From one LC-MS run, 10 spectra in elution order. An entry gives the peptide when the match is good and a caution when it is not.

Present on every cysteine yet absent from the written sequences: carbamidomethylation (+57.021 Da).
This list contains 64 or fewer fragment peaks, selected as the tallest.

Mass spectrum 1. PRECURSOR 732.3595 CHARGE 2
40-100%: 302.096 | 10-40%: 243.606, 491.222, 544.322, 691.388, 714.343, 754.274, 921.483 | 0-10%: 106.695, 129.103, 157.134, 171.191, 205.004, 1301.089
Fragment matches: 544.322 y5 | 691.388 y6 | 921.483 y8 | 129.103 y1-18 | 157.134 a2
Sequence: LADQDTEFGRPSK
Reliability: 0.90
Close rivals: n/a
Mods: none; Bonds covered: 3 of 12; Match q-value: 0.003; Protein match: Oleate hydratase (BSQ49_02095, A0A3Q8CY23)

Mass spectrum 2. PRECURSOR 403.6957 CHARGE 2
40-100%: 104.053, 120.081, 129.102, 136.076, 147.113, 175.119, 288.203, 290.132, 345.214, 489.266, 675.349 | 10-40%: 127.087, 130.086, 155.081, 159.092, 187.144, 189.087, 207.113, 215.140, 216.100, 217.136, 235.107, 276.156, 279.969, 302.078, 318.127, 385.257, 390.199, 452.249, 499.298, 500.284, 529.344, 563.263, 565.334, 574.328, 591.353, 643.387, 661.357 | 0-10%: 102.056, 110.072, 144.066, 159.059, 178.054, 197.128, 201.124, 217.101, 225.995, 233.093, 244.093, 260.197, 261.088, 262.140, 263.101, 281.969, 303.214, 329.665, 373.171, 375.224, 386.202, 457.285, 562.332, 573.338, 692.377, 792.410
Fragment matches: 147.113 y1 | 260.197 y2 | 375.224 y3 | 489.266 y4 | 318.127 b3 | 129.102 y1-18 | 130.086 y1-17 | 290.132 a3
Sequence: TTDNDIK
Reliability: 0.50
Close rivals: n/a

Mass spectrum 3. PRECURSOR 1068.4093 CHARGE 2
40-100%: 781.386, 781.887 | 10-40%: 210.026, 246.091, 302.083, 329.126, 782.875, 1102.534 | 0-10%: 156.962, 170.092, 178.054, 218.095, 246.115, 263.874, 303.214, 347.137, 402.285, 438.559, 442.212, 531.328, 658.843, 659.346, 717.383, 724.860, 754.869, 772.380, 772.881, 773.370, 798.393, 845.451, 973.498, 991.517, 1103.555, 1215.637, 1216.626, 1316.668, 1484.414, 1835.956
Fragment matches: no assignments
Sequence: no peptide assigned

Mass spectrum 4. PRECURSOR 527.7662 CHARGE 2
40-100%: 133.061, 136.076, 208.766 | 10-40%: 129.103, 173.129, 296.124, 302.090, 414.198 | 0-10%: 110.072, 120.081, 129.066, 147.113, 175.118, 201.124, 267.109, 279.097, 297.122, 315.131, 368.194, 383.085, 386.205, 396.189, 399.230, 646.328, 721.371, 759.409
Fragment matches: no assignments
Sequence: no confident match

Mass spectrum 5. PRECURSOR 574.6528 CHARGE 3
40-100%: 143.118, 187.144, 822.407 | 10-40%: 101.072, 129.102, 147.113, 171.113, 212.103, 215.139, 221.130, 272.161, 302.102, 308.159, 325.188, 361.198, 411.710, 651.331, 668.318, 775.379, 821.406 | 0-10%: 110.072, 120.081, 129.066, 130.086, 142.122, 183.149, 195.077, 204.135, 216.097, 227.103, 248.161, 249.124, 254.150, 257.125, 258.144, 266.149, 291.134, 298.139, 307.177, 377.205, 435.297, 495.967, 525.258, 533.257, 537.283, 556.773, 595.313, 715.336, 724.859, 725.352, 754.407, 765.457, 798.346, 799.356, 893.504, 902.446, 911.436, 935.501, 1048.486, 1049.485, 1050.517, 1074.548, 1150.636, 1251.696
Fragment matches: 147.113 y1 | 765.457 y6 | 893.504 y7 | 1150.636 y10 | 1251.696 y11 | 754.407 y14^2 | 215.139 b2 | 272.161 b3 | 129.102 y1-18 | 130.086 y1-17 | 254.150 b3-18 | 325.188 b4-18 | 187.144 a2 | 257.125 internal-GAQ | 258.144 internal-GSL | 101.072 immonium Q
Sequence: TIGAQTGSLQYDLVKK
Reliability: 0.90
Close rivals: n/a
Mods: none; Bonds covered: 7 of 15; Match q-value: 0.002; Protein match: ABC transporter permease (BSQ49_07810, A0A3S6QV14)

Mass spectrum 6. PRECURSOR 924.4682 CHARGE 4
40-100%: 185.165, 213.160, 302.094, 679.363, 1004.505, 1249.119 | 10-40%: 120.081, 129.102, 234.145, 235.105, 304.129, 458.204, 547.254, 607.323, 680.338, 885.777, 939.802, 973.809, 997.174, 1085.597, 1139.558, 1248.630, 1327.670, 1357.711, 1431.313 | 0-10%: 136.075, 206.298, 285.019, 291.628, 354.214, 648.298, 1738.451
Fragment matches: 234.145 y2 | 1004.505 y9 | 1357.711 y12 | 679.363 y12^2 | 1248.630 y22^2 | 1327.670 y24^2 | 939.802 y25^3 | 997.174 y27^3 | 213.160 b2 | 129.102 y1-18 | 185.165 a2 | 354.214 internal-PQK | 120.081 immonium F | 136.075 immonium Y
Sequence: IVFSSTAATYGTPEQTPIKETDPQKPINPYGESK
Reliability: 0.90
Close rivals: n/a
Mods: none; Bonds covered: 8 of 33; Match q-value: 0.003; Protein match: UDP-glucose 4-epimerase (BSQ49_09970, A0A3Q8CA45)

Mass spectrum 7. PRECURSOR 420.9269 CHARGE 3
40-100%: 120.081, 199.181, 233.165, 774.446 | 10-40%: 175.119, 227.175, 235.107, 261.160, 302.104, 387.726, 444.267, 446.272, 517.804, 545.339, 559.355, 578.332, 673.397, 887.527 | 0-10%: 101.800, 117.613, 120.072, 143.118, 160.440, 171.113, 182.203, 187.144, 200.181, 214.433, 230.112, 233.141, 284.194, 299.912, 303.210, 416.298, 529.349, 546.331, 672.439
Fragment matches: no assignments
Sequence: unidentified

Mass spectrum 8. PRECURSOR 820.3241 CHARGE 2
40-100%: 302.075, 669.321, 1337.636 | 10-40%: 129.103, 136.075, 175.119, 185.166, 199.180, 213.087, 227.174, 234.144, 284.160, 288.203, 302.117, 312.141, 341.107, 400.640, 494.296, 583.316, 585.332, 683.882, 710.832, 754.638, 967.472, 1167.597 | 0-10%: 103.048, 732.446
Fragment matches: no assignments
Sequence: unidentified

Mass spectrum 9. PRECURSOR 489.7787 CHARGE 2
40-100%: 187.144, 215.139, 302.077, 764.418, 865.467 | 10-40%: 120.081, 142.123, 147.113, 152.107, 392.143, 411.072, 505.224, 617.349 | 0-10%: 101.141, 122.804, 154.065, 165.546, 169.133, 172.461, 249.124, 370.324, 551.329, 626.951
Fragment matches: 147.113 y1 | 617.349 y5 | 764.418 y6 | 865.467 y7 | 215.139 b2 | 187.144 a2 | 249.124 internal-TF | 392.143 internal-FED | 120.081 immonium F
Sequence: LTFEDLLK
Reliability: 0.85
Close rivals: n/a
Mods: none; Bonds covered: 4 of 7; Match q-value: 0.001; Protein match: DNA ligase (ligA, A0A3S6QMN4)

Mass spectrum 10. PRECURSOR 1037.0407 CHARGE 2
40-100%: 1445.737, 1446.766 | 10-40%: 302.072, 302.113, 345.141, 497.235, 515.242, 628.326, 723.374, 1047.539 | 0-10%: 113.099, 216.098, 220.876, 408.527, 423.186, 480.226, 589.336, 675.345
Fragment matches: 1047.539 y10 | 1445.737 y14 | 723.374 y14^2 | 216.098 b2 | 345.141 b3 | 515.242 b5 | 628.326 b6 | 497.235 b5-18
Sequence: SQELGLPGMLGLSESSQLAR
Reliability: 0.90
Close rivals: n/a
Mods: none; Bonds covered: 5 of 19; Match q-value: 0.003; Protein match: Dihydroorotase (pyrC, A0A3S6QT03)

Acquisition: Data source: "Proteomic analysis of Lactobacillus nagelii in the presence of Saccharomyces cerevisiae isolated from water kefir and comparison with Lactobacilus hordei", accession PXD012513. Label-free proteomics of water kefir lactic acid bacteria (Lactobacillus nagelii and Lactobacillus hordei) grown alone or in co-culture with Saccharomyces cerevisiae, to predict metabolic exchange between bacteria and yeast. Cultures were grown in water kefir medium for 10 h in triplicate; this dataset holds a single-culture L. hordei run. Sample details: organism: Liquorilactobacillus hordei; strain: TMW 1.1822; material: whole culture cells; treatment: none (single culture); time: 10 hour; medium: water kefir medium. Proteins were proteolysed with trypsin. Setup: Q Exactive HF, HCD.